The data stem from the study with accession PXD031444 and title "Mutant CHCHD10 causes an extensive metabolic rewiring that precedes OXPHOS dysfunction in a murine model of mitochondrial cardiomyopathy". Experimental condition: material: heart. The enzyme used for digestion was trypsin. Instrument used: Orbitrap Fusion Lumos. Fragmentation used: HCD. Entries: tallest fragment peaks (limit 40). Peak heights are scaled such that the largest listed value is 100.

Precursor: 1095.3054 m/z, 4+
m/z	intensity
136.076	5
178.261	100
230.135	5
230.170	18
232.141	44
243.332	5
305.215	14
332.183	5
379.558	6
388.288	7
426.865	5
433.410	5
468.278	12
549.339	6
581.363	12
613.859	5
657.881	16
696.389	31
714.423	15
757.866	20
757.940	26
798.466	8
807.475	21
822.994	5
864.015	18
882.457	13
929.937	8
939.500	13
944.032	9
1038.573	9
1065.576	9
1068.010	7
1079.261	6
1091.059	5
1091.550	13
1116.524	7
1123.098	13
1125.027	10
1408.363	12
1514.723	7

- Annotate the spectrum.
  232.141: y(2)+, 939.500: y(5)+, 1038.573: y(6)+, 1514.723: y(10)+, 757.866: y(10)++, 929.937: y(13)++, 1068.010: y(15)++, 1125.027: y(16)++, 468.278: b(1)+, 581.363: b(2)+, 696.389: b(3)+, 882.457: b(5)+, 657.881: b(6)++, 714.423: b(7)++, 757.940: b(8)++, 807.475: b(9)++, 864.015: b(10)++, 944.032: b(11)++, 1065.576: b(13)++, 1116.524: y(16)-NH3++, 798.466: b(9)-H2O++, 136.076: Y immonium, 305.215: cleaved tag

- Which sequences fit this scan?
  (tmtpro)-YLDGEK(tmtpro)LSVLC(cam)QDNYLTQDSEEMVC(cam)K(tmtpro)DGR
Assignment confidence: 99%
Other contenders: -

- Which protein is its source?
  Complement factor H (Cfh, P06909), residues 826 to 854.

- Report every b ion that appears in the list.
  b1, b2, b3, b5, b6, b7, b8, b9, b10, b11 and b13.